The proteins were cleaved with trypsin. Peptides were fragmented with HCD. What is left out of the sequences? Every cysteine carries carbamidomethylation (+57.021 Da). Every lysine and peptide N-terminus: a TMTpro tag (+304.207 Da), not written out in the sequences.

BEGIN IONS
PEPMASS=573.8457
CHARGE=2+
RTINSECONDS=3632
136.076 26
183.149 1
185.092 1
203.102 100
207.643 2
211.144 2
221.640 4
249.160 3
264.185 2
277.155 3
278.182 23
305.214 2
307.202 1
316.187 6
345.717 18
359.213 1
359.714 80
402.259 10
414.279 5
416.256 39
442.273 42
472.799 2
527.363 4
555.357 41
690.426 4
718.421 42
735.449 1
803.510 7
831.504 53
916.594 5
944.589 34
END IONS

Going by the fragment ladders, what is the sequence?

The precursor is at m/z 573.8457, its charge is 2+, and its neutral mass is 1145.677 Da.

b ions read from the N-terminal end; the starting point is a proton (1.007):
b1 442.273: +441.266 = H with the terminal +304.21
b2 555.357: +113.084 = L/I
b3 718.421: +163.064 = Y
b4 831.504: +113.083 = L/I
b5 944.589: +113.085 = L/I
(MH+ - H2O) less the final b ion: 184.08 = maybe P + S; order not shown

Putting the steps together: HLYLL[184.08 Da]. This is not a full sequence. L is written for L/I.

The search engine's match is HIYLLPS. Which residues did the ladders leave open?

The gap of 184.08 is PS, calculated 184.085.
Total: 1145.677 Da calculated, 1145.677 Da from the precursor.

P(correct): 95%
Assignments: 136.076 imm(Y); 183.149 int. LP-CO; 185.092 y2-H2O; 203.102 y2; 211.144 int. LP; 249.160 int. IY-CO; 277.155 int. IY; 305.214 cleaved tag; 316.187 y3; 414.279 a1; 416.256 b4++; 442.273 b1; 472.799 b5++; 527.363 a2; 555.357 b2; 690.426 a3; 718.421 b3; 803.510 a4; 831.504 b4; 916.594 a5; 944.589 b5